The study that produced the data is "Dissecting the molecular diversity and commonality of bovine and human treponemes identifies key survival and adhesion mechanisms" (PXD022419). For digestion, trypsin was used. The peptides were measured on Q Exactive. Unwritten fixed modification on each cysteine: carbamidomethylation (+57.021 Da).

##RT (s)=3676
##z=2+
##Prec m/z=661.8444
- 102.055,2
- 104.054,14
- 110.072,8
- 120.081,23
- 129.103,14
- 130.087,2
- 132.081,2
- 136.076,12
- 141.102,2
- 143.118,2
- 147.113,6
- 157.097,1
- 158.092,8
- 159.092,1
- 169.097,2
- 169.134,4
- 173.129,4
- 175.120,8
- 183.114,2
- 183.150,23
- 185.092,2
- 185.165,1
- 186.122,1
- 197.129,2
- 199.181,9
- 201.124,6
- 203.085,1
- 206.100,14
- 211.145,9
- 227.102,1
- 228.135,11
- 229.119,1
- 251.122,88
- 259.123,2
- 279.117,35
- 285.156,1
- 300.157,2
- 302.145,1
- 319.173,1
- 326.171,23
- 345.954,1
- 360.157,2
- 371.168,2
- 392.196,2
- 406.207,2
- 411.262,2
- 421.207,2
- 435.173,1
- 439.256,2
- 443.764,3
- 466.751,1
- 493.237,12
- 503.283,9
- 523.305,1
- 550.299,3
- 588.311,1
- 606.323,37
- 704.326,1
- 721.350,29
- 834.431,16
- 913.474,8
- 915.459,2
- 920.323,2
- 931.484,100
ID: MFIPLDISSSGR
How sure: secure, 99%
Molecular formula: C58H95N15O18S; Calculated mass: 1321.6700 Da; Explained intensity: 77%; Cleavages seen: 9 of 11; Observed mass: 1321.674 Da; Residues the ladder does not order: M1-F2, S10-G11
Peak identities:
104.054  imm. M
120.081  imm. F
158.092  y1-NH3+
173.129  int. IS-CO
175.120  y1+
183.114  int. IS-H2O
183.150  int. IP-CO
201.124  int. IS
211.145  int. IP
229.119  int. LD
251.122  a2+
279.117  b2+
302.145  y3-NH3+
319.173  y3+
326.171  int. PLD
392.196  b3+
406.207  y4+
439.256  int. IPLD
493.237  y5+
588.311  y6-H2O+
606.323  y6+
704.326  y7-NH3+
721.350  y7+
834.431  y8+
913.474  y9-H2O+
931.484  y9+